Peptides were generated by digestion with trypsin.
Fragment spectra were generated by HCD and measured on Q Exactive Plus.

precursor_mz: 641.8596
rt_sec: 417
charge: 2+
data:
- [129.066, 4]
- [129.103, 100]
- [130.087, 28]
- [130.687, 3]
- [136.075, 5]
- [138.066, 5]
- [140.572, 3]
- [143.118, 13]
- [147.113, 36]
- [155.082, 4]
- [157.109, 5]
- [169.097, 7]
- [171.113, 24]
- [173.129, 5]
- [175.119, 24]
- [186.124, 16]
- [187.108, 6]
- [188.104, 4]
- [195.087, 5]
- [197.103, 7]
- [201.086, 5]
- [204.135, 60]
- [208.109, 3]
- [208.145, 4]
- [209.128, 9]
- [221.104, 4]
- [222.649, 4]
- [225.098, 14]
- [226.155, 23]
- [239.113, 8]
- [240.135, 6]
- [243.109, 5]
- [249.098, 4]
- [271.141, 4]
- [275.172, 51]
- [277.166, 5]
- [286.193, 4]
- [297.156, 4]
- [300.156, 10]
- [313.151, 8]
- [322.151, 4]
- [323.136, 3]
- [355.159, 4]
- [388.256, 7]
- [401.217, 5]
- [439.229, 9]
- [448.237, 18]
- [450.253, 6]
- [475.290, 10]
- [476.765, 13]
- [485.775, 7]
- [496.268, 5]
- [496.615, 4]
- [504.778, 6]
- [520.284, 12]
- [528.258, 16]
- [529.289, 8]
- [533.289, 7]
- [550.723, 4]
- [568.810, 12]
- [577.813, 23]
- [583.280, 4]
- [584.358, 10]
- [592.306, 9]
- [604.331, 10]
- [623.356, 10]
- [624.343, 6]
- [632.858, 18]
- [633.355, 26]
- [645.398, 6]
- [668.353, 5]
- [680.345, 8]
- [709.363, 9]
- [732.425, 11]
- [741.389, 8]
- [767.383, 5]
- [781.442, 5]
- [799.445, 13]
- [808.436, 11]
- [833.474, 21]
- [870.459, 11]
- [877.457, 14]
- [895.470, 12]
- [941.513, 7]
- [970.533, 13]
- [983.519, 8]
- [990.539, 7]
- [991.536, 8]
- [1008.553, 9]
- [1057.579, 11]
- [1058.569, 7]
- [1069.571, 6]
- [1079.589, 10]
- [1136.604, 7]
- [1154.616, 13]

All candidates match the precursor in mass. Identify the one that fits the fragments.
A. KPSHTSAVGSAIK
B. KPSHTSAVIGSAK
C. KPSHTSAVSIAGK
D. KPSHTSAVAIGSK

C; KPSHTSAVSIAGK. Count of matched b and y ions: 17 for A, 18 for B, 25 for C and 17 for D.

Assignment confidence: near certain
Ion assignments: y1+ at 147.11, y2+ at 204.14, y3+ at 275.17, y4+ at 388.26, y5+ at 475.29, y7+ at 645.40, y8+ at 732.43, y9+ at 833.47, y10+ at 970.53, y10++ at 485.78, y11+ at 1057.58, y11++ at 529.29, y12+ at 1154.62, y12++ at 577.81, b2+ at 226.16, b4+ at 450.25, b7+ at 709.36, b8+ at 808.44, b9+ at 895.47, b9++ at 448.24, b10+ at 1008.55, b10++ at 504.78, b11+ at 1079.59, b12+ at 1136.60, b12++ at 568.81, y1-H2O+ at 129.10, y1-NH3+ at 130.09, y2-H2O+ at 186.12, y2-NH3+ at 187.11, y10-H2O++ at 476.77, y11-H2O++ at 520.28, b2-H2O+ at 208.15, b2-NH3+ at 209.13, b5-H2O+ at 533.29, b9-H2O+ at 877.46, b9-H2O++ at 439.23, b10-H2O+ at 990.54, b10-NH3+ at 991.54, b10-NH3++ at 496.27, parent-H2O++ at 632.86, parent-NH3++ at 633.36, int(AG) at 129.07, int(SH-CO) at 197.10, int(HT-H2O) at 221.10, int(SH) at 225.10, int(HT) at 239.11, int(PSH) at 322.15
Another precursor seems to contribute: VAEIEHAEKEK (2+, m/z 641.84): b2+ at 171.11, b3+ at 300.16, y5+ at 604.33, y6+ at 741.39, y8+ at 983.52